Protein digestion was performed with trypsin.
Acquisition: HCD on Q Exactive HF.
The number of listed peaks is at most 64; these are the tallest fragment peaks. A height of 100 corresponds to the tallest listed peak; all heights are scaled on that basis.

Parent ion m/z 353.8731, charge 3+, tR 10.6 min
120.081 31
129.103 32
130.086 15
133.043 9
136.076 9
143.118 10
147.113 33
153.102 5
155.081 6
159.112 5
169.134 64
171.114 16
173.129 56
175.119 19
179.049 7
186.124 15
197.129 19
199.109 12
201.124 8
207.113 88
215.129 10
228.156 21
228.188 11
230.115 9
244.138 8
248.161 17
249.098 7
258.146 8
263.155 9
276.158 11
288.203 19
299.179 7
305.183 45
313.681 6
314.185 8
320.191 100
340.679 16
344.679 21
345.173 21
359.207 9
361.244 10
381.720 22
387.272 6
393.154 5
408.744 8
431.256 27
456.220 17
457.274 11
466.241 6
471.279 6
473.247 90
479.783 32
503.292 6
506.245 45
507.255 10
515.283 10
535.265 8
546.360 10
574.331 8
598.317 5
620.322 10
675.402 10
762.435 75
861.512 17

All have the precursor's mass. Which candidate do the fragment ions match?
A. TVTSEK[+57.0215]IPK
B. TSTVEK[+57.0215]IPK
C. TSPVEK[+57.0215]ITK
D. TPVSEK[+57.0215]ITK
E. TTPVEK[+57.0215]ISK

Answer: D (TPVSEK[+57.0215]ITK).

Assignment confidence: probable
Marked peaks: 129.103 [y1-H2O], 130.086 [y1-NH3], 147.113 [y1], 171.114 [a2], 199.109 [b2], 248.161 [y2], 320.191 [y8+++], 361.244 [y3], 381.720 [y6++], 431.256 [y7++], 479.783 [y8++], 515.283 [internal SEK[+57.0215]I], 546.360 [y4], 598.317 [internal PVSEK[+57.0215]], 675.402 [y5], 762.435 [y6], 861.512 [y7]